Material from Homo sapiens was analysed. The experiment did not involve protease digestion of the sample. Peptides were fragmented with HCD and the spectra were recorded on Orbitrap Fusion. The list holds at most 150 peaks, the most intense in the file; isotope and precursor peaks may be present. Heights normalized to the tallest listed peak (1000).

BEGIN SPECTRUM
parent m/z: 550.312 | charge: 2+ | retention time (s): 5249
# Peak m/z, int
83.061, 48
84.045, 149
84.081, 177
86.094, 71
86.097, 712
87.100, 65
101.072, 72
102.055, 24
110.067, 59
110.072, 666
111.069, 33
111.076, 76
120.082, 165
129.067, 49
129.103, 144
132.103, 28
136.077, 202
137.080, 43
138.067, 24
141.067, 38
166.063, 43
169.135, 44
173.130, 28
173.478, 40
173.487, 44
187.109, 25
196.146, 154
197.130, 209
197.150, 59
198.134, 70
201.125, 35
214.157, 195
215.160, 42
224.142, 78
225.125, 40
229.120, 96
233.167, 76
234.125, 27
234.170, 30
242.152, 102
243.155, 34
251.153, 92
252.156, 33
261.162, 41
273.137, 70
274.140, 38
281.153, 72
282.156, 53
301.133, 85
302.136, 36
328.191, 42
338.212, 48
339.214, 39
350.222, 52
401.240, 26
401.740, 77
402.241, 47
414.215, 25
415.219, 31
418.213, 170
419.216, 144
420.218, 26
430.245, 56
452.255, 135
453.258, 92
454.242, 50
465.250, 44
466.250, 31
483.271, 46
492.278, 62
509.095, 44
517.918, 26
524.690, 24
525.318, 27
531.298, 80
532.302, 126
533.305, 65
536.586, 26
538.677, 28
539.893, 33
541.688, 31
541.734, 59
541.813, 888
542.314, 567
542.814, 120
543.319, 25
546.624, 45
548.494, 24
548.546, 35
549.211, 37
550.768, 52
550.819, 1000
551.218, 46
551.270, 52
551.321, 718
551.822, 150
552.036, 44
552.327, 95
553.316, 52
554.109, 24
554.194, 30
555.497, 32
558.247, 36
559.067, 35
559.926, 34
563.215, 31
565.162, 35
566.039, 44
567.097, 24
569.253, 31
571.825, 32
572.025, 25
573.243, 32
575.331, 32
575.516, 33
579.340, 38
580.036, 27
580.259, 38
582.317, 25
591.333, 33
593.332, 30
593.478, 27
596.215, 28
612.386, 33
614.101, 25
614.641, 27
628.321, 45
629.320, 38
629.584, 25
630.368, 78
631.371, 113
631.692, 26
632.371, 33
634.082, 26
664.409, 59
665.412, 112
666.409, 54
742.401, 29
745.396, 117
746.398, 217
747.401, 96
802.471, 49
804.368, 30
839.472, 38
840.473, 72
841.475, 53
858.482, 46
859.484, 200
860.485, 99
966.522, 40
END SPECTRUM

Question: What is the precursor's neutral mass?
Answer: Neutral mass = 2 × (m/z − 1.00728) = 1098.609 Da.

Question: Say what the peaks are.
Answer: imm. L/I = 86.097, imm. H = 110.072, imm. Y = 136.077, a2 = 214.157, y3 = 418.213, imm. Q-17 = 84.045, b4-18 = 452.255, y6 = 745.396, b2 = 242.152, y4 = 531.298, b2-18 = 224.142, y5 = 630.368, imm. H M+1 = 111.076, a1 = 101.072, y2 = 281.153, y7-18 = 840.473, imm. L/I M+1 = 87.100, b6-18 = 664.409, y7-18 M+1 = 841.475, internal VIH = 350.222, b3-17 = 338.212, y7 = 858.482, internal DVIH = 465.250, imm. Y M+1 = 137.080, internal LDV = 328.191, a2 M+1 = 215.160, b2-17 = 225.125, b2 M+1 = 243.155, b7-18^2+ = 401.240, internal IHY = 414.215

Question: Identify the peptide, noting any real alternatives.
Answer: QLLDVIHYV, probability 99%

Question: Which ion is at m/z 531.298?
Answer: The annotation at m/z 531.298 is y4, which stands for the last 4 residues (IHYV), charge 1+.

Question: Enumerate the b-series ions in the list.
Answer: b2.

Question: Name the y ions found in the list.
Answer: y2, y3, y4, y5, y6 and y7.